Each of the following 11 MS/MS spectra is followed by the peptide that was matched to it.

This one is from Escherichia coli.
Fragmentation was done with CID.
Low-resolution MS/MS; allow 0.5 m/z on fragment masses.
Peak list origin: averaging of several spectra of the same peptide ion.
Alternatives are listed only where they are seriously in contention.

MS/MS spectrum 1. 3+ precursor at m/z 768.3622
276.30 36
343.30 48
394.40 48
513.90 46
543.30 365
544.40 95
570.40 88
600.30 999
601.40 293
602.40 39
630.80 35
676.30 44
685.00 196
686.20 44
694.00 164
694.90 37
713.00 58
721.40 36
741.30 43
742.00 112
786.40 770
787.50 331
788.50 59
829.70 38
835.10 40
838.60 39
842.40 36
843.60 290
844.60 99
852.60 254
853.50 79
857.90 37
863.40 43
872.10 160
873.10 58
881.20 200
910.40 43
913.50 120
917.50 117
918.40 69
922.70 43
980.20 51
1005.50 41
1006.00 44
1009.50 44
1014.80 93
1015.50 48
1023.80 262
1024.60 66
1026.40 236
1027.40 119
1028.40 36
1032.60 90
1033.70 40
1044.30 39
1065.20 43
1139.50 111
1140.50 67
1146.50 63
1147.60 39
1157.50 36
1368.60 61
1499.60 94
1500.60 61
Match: EQSDEDRALLNDMWGPGLTR - near certain
Peak assignments:
  600.30 y6
  786.40 y7
  543.30 y5
  787.50 y7 isotope
  601.40 y6 isotope
  843.60 b14-H2O^2+
  1023.80 y18^2+
  852.60 b14^2+
  1026.40 b9-H2O
  881.20 b15^2+
  685.00 b12-H2O^2+
  694.00 b12^2+
  872.10 b15-H2O^2+
  913.50 y16-H2O^2+
  917.50 y8
  1139.50 b10-H2O
  544.40 y5 isotope
  1499.60 b13-H2O
  1014.80 b18^2+ or y18-H2O^2+
  1032.60 y9
  570.40 b10-H2O^2+
  918.40 y8 isotope
  1146.50 y10
  1368.60 b12-H2O
  980.20 y17^2+
  922.70 y16^2+
  1065.20 b19^2+
  1005.50 b18-H2O^2+
  1033.70 y9 isotope
  1044.30 b9
  1147.60 y10 isotope
  857.90 y15^2+
  842.40 b7-H2O
  1157.50 b10
  630.80 y11^2+

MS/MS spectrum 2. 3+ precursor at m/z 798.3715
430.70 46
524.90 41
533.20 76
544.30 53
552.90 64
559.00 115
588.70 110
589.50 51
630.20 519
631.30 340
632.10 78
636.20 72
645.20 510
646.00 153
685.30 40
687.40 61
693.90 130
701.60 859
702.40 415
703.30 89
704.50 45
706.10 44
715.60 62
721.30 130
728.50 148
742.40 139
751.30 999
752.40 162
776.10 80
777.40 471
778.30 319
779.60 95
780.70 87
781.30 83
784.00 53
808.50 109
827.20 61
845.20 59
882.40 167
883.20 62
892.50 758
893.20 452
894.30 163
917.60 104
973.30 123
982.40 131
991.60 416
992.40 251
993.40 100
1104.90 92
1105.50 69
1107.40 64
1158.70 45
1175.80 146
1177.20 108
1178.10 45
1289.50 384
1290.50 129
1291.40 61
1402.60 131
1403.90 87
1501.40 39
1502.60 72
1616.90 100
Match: ADMLQQEC(+57.02)EALLVDFPEQEK - near certain
Peak assignments:
  751.30 b13^2+
  701.60 b12^2+
  892.50 y7
  630.20 y5
  645.20 b11^2+ or y11^2+
  777.40 y6
  991.60 y8
  1289.50 b11
  992.40 y8 isotope
  882.40 b15^2+
  742.40 b13-H2O^2+
  982.40 y16^2+
  1402.60 b12
  1290.50 b11 isotope
  559.00 b5
  588.70 b10^2+
  1616.90 b14
  533.20 y4
  1105.50 b9
  552.90 y9^2+
  687.40 b6

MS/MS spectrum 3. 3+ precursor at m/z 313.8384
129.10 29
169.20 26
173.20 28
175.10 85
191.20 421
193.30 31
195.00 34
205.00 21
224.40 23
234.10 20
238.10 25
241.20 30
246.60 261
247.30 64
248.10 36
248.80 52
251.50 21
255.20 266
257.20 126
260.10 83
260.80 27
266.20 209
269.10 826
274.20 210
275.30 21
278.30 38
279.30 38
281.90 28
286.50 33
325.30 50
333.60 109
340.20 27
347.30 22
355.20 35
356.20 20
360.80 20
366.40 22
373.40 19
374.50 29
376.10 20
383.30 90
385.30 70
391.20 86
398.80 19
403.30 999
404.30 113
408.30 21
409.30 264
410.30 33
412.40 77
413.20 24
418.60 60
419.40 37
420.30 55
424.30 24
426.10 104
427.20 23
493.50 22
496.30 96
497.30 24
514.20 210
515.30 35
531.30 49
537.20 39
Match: GHTIQEVR - near certain
Peak assignments:
  403.30 y3
  269.10 b5^2+
  409.30 b4
  274.20 y2
  266.20 y4^2+
  257.20 y2-NH3 or y4-H2O^2+
  404.30 y3 isotope
  333.60 b6^2+
  383.30 b7^2+
  391.20 b4-H2O
  175.10 y1
  531.30 y4
  410.30 b4 isotope

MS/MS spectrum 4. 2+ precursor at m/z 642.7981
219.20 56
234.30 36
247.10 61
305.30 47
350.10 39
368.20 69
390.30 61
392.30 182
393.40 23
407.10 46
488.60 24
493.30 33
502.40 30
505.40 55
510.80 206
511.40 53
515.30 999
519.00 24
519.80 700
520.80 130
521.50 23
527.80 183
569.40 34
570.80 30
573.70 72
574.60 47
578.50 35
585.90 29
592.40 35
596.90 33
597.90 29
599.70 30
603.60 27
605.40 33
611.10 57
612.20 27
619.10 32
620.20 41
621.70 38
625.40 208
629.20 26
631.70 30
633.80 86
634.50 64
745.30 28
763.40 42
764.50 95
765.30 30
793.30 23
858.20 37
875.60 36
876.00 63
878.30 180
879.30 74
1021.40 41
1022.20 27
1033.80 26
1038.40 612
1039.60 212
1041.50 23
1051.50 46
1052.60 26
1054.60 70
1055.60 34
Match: FVC(+57.02)NDGSISASK - near certain
Peak assignments:
  519.80 y10^2+
  1038.40 y10
  1039.60 y10 isotope
  510.80 y10-H2O^2+
  392.30 y4
  878.30 y9
  764.50 y8
  633.80 parent-H2O^2+
  879.30 y9 isotope
  247.10 b2
  219.20 a2
  505.40 y5
  305.30 y3
  407.10 b3
  1051.50 b10
  1021.40 y10-NH3
  234.30 y2
  592.40 y6
  493.30 a4
  619.10 b5-NH3
  1052.60 b10 isotope
  393.40 y4 isotope

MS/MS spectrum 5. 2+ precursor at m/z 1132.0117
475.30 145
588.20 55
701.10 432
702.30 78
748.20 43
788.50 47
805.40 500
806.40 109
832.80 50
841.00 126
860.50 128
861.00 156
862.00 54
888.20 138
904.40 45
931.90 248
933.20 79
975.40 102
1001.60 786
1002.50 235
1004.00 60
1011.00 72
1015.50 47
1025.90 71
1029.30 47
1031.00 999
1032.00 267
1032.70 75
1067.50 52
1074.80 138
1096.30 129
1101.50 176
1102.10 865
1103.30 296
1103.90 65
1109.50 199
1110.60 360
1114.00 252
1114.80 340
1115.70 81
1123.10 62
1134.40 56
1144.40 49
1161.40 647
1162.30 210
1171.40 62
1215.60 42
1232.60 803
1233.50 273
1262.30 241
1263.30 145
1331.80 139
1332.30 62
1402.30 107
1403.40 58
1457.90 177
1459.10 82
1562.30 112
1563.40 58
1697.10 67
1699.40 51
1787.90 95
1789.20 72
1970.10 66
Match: C(+39.99)VAC(+57.02)NLC(+57.02)AVAC(+57.02)PVGC(+57.02)ISLQK - near certain
Peak assignments:
  1031.00 b9
  1102.10 b10
  1232.60 y11
  1001.60 y9
  1161.40 y10
  805.40 y7
  701.10 b6
  1233.50 y11 isotope
  1032.00 b9 isotope
  931.90 b8
  1262.30 b11
  1002.50 y9 isotope
  1162.30 y10 isotope
  861.00 b7
  475.30 y4
  1263.30 b11 isotope
  1331.80 y12
  1562.30 y14
  806.40 y7 isotope
  1402.30 y13
  975.40 y17^2+
  1011.00 y18^2+
  1403.40 y13 isotope
  1563.40 y14 isotope
  862.00 b7 isotope
  1144.40 y10-NH3
  904.40 y8
  748.20 y6
  1215.60 y11-NH3

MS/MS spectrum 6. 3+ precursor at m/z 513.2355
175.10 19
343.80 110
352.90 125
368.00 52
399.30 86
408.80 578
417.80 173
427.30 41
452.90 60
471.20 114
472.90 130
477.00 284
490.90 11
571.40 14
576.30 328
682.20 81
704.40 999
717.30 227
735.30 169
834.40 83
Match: AM(+15.99)TPGC(+57.02)TVQAC(+57.02)GLR - very likely
Peak assignments:
  704.40 y6
  408.80 b8-H2O^2+
  576.30 y5
  717.30 b7-H2O
  417.80 b8^2+
  735.30 b7
  472.90 b9-H2O^2+
  352.90 y6^2+
  834.40 b8
  682.20 b13^2+
  452.90 y8^2+
  368.00 b7^2+
  175.10 y1

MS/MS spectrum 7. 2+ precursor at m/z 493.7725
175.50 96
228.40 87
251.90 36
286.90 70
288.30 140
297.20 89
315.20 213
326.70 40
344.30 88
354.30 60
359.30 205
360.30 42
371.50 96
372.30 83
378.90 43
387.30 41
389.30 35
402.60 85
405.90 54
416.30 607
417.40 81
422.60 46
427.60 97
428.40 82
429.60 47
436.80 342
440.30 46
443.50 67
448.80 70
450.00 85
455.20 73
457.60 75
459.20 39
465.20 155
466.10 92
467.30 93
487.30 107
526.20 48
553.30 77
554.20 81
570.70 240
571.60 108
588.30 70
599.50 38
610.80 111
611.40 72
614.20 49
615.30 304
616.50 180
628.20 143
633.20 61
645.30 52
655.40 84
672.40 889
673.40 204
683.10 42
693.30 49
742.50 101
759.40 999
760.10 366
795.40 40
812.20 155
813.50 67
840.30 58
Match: GGISGQAGAIR - near certain
Peak assignments:
  759.40 y8
  672.40 y7
  416.30 y4
  436.80 y9^2+
  615.30 y6
  315.20 b4
  359.30 y3
  673.40 y7 isotope
  465.20 y10^2+
  628.20 b8
  288.30 y2
  487.30 y5
  742.50 y8-NH3
  297.20 b4-H2O
  228.40 b3
  655.40 y7-NH3
  554.20 b7-NH3
  417.40 y4 isotope
  553.30 b7-H2O
  611.40 b8-NH3
  354.30 b5-H2O
  360.30 y3 isotope
  795.40 b10-NH3

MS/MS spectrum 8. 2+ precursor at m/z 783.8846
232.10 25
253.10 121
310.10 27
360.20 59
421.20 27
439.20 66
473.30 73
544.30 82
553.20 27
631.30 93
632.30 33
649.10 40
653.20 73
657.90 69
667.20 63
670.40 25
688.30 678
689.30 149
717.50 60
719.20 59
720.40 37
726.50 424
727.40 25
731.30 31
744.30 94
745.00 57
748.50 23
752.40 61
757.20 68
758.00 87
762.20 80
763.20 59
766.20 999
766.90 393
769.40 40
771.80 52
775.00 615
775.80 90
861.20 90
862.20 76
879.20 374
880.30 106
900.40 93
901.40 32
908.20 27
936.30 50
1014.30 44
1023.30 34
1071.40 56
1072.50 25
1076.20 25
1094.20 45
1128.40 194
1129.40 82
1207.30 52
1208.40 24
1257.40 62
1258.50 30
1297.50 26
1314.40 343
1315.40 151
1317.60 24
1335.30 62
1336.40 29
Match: DHGEGGNLVGSALQGR - near certain
Peak assignments:
  688.30 y7
  775.00 parent-H2O^2+
  726.50 y15^2+
  879.20 b9
  1314.40 y14
  1128.40 y12
  1315.40 y14 isotope
  689.30 y7 isotope
  253.10 b2
  880.30 b9 isotope
  900.40 y9
  631.30 y6
  861.20 b9-H2O
  544.30 y5
  1129.40 y12 isotope
  762.20 b8-H2O
  473.30 y4
  657.90 y14^2+
  439.20 b4
  667.20 b7
  360.20 y3
  1071.40 y11
  936.30 b10
  649.10 b7-H2O
  769.40 y8-H2O
  1023.30 b11
  632.30 y6 isotope
  901.40 y9 isotope
  421.20 b4-H2O
  553.20 b6
  310.10 b3
  1297.50 y14-NH3
  232.10 y2
  1072.50 y11 isotope
  670.40 y7-H2O
  1317.60 b14-H2O

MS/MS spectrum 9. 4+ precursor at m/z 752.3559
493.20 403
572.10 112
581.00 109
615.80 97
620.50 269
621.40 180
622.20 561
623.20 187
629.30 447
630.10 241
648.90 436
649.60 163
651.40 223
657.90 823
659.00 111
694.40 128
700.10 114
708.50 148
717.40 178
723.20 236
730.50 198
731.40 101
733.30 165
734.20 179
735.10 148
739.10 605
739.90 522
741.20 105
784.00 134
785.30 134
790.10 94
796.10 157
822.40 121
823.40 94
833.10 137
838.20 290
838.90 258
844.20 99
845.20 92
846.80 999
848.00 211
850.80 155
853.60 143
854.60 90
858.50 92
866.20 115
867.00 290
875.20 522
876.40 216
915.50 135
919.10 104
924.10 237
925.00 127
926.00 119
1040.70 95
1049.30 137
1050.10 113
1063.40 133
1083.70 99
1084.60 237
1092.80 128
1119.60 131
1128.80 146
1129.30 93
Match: AFDLGITHFDLANNYGPPPGSAEENFGR - very likely
Peak assignments:
  846.80 b15^2+
  657.90 y13^2+
  739.10 y14^2+
  622.20 y5
  875.20 b16^2+
  629.30 y12^2+
  493.20 y4
  924.10 b17^2+
  651.40 b12^2+
  623.20 y5 isotope
  708.50 b13^2+
  1128.80 b22^2+
  853.60 y16^2+
  1063.40 y10
  822.40 y7

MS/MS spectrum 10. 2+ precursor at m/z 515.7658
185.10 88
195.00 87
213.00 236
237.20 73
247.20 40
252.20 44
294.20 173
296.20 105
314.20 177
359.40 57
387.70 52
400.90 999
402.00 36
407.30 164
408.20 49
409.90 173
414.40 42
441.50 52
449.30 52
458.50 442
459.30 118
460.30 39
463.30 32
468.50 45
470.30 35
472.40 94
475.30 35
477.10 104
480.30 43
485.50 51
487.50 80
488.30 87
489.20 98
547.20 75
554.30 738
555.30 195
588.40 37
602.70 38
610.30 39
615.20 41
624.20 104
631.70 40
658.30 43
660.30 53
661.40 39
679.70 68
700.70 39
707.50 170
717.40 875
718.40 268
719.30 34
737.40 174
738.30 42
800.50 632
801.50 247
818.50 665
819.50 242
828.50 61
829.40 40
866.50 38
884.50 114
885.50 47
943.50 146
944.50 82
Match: DPTYFLFK - near certain
Peak assignments:
  400.90 y6-H2O^2+
  717.40 y5
  554.30 y4
  818.50 y6
  458.50 y7^2+
  718.40 y5 isotope
  819.50 y6 isotope
  213.00 b2
  555.30 y4 isotope
  314.20 b3
  737.40 b6
  409.90 y6^2+
  294.20 y2
  407.30 y3
  884.50 b7
  296.20 b3-H2O
  624.20 b5
  477.10 b4
  185.10 a2
  195.00 b2-H2O
  359.40 y5^2+
  408.20 y3 isotope
  885.50 b7 isotope
  738.30 b6 isotope
  866.50 b7-H2O

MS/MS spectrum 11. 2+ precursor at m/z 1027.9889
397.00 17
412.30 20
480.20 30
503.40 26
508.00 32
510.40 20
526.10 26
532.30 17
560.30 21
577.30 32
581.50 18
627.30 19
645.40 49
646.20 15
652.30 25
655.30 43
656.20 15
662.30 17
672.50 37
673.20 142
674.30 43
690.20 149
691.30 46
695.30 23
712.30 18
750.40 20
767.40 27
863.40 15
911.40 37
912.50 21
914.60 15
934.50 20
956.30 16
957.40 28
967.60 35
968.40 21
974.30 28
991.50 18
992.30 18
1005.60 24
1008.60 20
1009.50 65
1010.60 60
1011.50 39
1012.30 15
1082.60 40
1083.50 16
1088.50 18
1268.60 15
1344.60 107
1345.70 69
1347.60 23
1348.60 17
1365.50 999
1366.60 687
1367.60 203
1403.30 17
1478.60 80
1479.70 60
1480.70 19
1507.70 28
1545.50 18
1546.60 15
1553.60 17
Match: FEDNALPWDSIDAATYVK - near certain
Peak assignments:
  1365.50 y12
  1366.60 y12 isotope
  690.20 b6
  673.20 b6-NH3
  1478.60 y13
  1479.70 y13 isotope
  691.30 b6 isotope
  674.30 b6-NH3 isotope
  1082.60 y10
  967.60 y9
  577.30 b5
  767.40 y7
  652.30 y6
  1347.60 y12-H2O
  560.30 b5-NH3
  968.40 y9 isotope
  510.40 y4
  1083.50 y10 isotope